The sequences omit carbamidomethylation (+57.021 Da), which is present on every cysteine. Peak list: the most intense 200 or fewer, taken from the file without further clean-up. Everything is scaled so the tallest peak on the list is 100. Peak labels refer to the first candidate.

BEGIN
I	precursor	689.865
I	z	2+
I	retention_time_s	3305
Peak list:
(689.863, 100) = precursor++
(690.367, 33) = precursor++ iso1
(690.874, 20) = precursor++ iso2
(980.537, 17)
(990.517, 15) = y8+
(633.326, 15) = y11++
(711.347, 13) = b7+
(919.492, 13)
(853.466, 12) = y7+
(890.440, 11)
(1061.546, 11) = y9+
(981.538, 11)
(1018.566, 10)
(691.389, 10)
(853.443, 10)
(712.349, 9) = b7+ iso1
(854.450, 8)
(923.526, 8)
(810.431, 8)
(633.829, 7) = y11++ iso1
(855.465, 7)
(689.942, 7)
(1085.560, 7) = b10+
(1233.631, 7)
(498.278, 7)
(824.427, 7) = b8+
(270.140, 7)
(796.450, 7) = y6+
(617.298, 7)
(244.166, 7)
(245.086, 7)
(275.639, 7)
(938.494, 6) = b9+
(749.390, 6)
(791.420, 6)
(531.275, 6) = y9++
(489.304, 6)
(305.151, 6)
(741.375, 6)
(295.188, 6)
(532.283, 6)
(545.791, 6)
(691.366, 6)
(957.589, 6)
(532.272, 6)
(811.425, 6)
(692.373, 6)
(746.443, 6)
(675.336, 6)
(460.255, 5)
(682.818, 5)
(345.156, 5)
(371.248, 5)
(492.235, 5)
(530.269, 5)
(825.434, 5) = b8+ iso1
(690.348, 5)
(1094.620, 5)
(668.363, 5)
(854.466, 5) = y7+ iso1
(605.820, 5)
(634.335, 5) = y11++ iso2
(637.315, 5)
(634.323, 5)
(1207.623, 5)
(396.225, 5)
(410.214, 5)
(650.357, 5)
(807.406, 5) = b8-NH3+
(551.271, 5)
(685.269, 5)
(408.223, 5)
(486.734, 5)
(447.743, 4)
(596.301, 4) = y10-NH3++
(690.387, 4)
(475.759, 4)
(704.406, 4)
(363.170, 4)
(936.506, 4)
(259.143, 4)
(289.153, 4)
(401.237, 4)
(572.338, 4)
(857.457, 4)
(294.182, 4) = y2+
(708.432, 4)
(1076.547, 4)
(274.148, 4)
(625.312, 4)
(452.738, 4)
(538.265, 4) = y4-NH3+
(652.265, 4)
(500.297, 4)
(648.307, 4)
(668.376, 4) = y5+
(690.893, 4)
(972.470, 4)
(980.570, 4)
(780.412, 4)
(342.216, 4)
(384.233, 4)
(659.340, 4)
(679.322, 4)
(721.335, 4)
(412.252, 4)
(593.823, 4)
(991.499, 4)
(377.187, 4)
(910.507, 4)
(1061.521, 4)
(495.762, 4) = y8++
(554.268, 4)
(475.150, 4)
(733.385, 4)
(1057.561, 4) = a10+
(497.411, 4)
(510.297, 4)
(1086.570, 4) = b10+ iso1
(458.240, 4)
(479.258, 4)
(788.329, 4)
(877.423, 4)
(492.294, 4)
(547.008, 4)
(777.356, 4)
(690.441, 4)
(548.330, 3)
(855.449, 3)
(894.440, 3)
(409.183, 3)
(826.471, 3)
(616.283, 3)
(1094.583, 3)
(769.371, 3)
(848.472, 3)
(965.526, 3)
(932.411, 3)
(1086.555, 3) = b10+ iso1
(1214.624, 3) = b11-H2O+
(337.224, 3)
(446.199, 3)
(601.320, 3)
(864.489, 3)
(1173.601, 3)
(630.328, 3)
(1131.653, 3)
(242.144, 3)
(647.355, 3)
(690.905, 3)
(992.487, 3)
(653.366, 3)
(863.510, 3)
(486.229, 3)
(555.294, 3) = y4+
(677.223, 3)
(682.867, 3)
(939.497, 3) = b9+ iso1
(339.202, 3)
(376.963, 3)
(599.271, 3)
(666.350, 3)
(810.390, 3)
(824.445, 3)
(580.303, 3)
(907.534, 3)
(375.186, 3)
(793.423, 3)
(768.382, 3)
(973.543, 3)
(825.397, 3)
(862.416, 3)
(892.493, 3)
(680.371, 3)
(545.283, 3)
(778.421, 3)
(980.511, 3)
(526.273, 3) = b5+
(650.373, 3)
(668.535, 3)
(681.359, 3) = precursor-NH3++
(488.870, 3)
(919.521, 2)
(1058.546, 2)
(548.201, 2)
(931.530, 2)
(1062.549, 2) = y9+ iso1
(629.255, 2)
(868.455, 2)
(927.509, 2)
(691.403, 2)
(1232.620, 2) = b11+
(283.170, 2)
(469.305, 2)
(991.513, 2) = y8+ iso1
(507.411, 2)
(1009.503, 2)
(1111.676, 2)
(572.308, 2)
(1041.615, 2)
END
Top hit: IGFAHGQINFFK
Probability correct: 0.99
Modifications: none
Chemical formula: C67H95N17O15
Matched intensity: 32%
Backbone bonds with an ion: 10 of 11
Protein: DCC-interacting protein 13-beta (APPL2, Q8NEU8)
Protein positions: 201-212
Organism: Homo sapiens
Order not fixed by the main ion series: G2-F3

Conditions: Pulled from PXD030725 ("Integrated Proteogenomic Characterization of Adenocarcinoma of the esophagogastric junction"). Source organism: Homo sapiens. The sample: material: esophagogastric junction tissue. Digestion enzyme: trypsin. Measured on autoflex.